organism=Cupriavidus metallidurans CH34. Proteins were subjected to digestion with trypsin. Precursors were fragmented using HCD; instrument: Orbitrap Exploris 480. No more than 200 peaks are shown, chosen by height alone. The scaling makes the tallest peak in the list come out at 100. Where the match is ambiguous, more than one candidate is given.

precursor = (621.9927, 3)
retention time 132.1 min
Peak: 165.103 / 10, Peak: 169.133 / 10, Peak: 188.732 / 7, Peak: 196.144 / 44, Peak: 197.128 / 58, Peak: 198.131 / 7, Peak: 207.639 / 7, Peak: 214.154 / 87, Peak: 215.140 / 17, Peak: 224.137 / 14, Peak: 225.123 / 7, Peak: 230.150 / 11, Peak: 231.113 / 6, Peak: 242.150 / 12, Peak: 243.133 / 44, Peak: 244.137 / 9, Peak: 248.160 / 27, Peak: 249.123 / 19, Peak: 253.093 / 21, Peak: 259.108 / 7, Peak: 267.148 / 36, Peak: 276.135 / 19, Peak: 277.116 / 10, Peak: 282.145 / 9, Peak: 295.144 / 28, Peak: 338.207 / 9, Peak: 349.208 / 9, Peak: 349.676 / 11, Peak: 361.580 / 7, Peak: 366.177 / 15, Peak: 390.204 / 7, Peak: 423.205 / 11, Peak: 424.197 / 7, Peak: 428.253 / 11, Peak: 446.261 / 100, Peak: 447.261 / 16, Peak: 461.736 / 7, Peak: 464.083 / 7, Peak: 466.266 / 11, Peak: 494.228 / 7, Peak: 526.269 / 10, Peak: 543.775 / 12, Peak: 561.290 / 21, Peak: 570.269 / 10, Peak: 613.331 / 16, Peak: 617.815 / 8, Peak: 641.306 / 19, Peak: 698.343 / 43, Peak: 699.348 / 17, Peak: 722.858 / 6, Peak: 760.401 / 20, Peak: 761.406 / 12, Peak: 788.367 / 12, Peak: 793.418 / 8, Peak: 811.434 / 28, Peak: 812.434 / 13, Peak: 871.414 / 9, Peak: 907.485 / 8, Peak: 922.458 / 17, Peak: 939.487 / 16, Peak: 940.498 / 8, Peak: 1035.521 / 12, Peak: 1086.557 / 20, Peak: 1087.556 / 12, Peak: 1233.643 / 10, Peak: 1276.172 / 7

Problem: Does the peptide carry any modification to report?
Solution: No, none.

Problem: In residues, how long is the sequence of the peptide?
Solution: It contains 15 residues.

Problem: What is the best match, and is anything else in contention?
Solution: QILEFFFQIHDPTTK
Confidence: confident

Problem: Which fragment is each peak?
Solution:
mz,ion
214.154,a2
215.140,int LE-CO
224.137,b2-H2O
225.123,b2-NH3
230.150,y2-H2O
242.150,b2
243.133,int LE
244.137,int LE M+1
248.160,y2
249.123,int EF-CO
253.093,int HD
259.108,int EF-H2O
267.148,int FF-CO
276.135,int FQ
277.116,int EF
295.144,int FF
338.207,b3-NH3
349.208,y3
349.676,y6++
366.177,int IHD
390.204,int LEF
423.205,int FFQ
428.253,y4-H2O
446.261,y4
447.261,y4 M+1
461.736,y8-NH3++
466.266,b4-H2O
561.290,y5
570.269,int FFFQ
613.331,b5-H2O
698.343,y6
699.348,y6 M+1
760.401,b6-H2O
761.406,b6-H2O M+1
793.418,y7-H2O
811.434,y7
812.434,y7 M+1
922.458,y8-NH3
939.487,y8
940.498,y8 M+1
1035.521,b8-H2O
1086.557,y9
1087.556,y9 M+1

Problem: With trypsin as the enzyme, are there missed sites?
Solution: No missed sites.

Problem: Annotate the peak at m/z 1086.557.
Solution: The ion observed at m/z 1086.557 is y9. It represents the last 9 residues (FQIHDPTTK), charge 1+.

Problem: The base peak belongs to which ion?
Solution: The ion y4 gives the peak at m/z 446.261; it corresponds to the last 4 residues (PTTK), charge 1+.